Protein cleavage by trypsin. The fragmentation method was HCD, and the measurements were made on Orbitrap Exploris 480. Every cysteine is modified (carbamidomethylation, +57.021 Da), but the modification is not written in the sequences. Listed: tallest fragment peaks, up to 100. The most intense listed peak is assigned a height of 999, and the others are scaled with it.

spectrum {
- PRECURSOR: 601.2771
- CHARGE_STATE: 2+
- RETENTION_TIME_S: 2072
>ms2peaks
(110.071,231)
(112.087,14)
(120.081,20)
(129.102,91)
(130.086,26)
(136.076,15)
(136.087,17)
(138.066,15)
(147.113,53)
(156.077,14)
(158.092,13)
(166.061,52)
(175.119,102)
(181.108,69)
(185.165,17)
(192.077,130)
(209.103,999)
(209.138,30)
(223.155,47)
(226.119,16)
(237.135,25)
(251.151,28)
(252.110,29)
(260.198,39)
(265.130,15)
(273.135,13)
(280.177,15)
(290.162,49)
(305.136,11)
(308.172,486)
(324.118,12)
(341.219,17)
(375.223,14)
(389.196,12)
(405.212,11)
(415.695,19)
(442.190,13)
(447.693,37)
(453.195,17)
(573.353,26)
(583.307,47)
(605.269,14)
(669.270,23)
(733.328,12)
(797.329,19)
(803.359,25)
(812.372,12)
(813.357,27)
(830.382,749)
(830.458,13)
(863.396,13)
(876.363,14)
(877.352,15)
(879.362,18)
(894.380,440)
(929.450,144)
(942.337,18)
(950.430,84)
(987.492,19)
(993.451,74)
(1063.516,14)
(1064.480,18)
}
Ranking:
1. AHVPQSEM[+15.9949]MR - tentative
2. AHVPQSEMM[+15.9949]R - speculative
The doubt is over which residue is modified.
Source protein: Elongation factor G (GQ588_08695, A0A857DHC2) | Location: 605-614 | Organism: Dehalobacter restrictus
Ion assignments under the best match: {"209.103": "b2", "830.382": "y7-CH4SO", "308.172": "b3", "894.380": "y7", "110.071": "immonium H", "929.450": "y8-CH4SO", "175.119": "y1", "993.451": "y8", "181.108": "a2", "290.162": "b3-H2O", "447.693": "y7(2+)", "209.138": "HV-CO internal", "237.135": "HV internal", "669.270": "y5", "797.329": "y6", "415.695": "y7-CH4SO(2+)", "879.362": "b8-NH3", "453.195": "y3", "226.119": "PQ internal", "280.177": "a3", "877.352": "y7-NH3", "112.087": "immonium R-NH3", "605.269": "y5-CH4SO", "876.363": "y7-H2O", "442.190": "PQSE internal", "158.092": "y1-NH3", "733.328": "y6-CH4SO", "389.196": "y3-CH4SO"}